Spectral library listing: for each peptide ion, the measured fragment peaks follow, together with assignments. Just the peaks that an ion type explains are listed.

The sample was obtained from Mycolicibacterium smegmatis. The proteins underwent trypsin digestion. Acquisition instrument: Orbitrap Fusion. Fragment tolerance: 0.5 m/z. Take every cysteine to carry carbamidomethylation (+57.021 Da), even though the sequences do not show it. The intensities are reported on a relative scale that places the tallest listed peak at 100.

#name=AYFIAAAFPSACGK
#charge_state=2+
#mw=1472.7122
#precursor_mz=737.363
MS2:
120.22: 9 [imm. F]
129.18: 14 [y1-H2O]
136.11: 100 [imm. Y]
147.10: 10 [y1]
207.16: 60 [a2]
235.13: 40 [b2]
382.11: 14 [b3]
495.43: 7 [b4]
619.35: 30 [y6]
620.35: 9 [y6 M+1]
766.39: 11 [y7]
908.46: 13 [y9]
979.49: 15 [y10]
980.60: 7 [y10 M+1]
Estimated confidence: confident

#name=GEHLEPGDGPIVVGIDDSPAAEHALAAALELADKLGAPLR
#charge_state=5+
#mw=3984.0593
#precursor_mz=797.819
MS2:
175.16: 23 [y1]
324.16: 16 [b3]
377.88: 27 [y7++]
385.22: 26 [y3]
437.31: 23 [b4]
456.35: 13 [y4]
495.38: 100 [b10++ or y5-H2O]
513.38: 89 [y5]
551.97: 49 [b11++]
566.21: 76 [b5]
567.28: 18 [b5 M+1]
601.62: 42 [b12++]
626.46: 48 [y6]
627.33: 16 [y6 M+1]
651.09: 14 [b13++]
679.43: 13 [b14++]
733.73: 64 [y22+++]
736.25: 14 [b15++]
754.58: 40 [y7]
762.88: 54 [y23+++]
835.34: 16 [b8]
869.64: 36 [y8]
870.62: 23 [y8 M+1]
892.36: 75 [b9]
893.48: 39 [b9 M+1]
896.11: 36 [y27+++]
915.71: 27 [y18++]
940.60: 36 [y9]
941.61: 19 [y9 M+1]
1053.77: 24 [y10]
1099.97: 47 [y22++]
1102.50: 33 [b11]
1103.55: 29 [b11 M+1]
1182.70: 26 [y11 or b24++]
1200.85: 15 [y24++]
1201.74: 15 [b12]
1258.63: 31 [y25++]
Estimated confidence: confident